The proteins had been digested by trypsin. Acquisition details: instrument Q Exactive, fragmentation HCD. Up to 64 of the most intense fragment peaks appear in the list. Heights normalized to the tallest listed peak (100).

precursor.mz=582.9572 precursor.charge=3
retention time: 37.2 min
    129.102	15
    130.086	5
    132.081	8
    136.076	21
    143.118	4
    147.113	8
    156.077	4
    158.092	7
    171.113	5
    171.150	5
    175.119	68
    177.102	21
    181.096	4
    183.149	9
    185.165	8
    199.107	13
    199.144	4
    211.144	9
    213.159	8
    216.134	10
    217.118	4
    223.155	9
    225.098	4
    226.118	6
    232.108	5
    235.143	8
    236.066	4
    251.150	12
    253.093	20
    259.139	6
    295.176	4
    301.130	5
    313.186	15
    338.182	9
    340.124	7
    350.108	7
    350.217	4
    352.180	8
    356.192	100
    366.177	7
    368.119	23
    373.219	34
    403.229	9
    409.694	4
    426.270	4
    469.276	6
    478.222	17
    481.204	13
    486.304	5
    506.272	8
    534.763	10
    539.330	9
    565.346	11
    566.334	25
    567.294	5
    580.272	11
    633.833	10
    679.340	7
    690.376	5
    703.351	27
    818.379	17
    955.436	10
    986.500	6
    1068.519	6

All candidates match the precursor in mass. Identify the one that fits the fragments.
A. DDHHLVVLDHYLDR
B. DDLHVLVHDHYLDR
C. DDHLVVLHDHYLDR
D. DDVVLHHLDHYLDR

C, DDHLVVLHDHYLDR.

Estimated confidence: 99%
Peak identities:
- immonium Y, 136.076
- y1-NH3, 158.092
- y1, 175.119
- a3, 340.124
- b3-H2O, 350.108
- int. HLV, 350.217
- y5^2+, 352.180
- int. DHL, 366.177
- b3, 368.119
- y3, 403.229
- y6^2+, 409.694
- y7^2+, 478.222
- b4, 481.204
- y12^3+, 506.272
- y8^2+, 534.763
- b5, 580.272
- y10^2+, 633.833
- b6, 679.340
- y11^2+, 690.376
- y5, 703.351
- y6, 818.379
- y7, 955.436
- y8, 1068.519